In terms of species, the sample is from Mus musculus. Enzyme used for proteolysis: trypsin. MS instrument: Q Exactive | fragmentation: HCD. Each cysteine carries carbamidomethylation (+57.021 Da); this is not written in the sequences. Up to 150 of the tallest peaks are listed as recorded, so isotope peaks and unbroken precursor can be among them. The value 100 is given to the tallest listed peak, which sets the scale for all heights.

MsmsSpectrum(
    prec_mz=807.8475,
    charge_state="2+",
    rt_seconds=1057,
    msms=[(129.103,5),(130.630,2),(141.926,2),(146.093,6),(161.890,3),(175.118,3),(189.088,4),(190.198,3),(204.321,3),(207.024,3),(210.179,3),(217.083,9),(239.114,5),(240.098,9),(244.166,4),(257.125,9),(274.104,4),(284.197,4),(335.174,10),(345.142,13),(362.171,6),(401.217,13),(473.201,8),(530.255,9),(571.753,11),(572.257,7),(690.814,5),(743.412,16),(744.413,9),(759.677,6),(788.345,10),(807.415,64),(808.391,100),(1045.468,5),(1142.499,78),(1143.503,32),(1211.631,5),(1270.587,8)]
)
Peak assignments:
175.118	y1 +R
401.217	y3 +PE
530.255	y4 +E
788.345	y6 +EE
1142.499	y9 +PQE
571.753	y9(2+)
217.083	b2 +SE
345.142	b3 +Q
473.201	b4 +Q
690.814	y11-H2O(2+)
189.088	a2
257.125	int(QQ)
572.257	y9(2+) M+1
1143.503	y9 M+1
Peptide matches:
* SEQQPQEEEEPER 99%
Elemental formula: C64H99N19O30
Error: -0.0 ppm
Share of listed intensity explained: 43%
Bonds covered: 7 of 12
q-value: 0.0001
Protein: RalA-binding protein 1 (Ralbp1, Q62172)
Taxon: Mus musculus
Observed mass: 1613.680 Da
Stretches of unproven order: S1-E2, P5-E7, P11-E12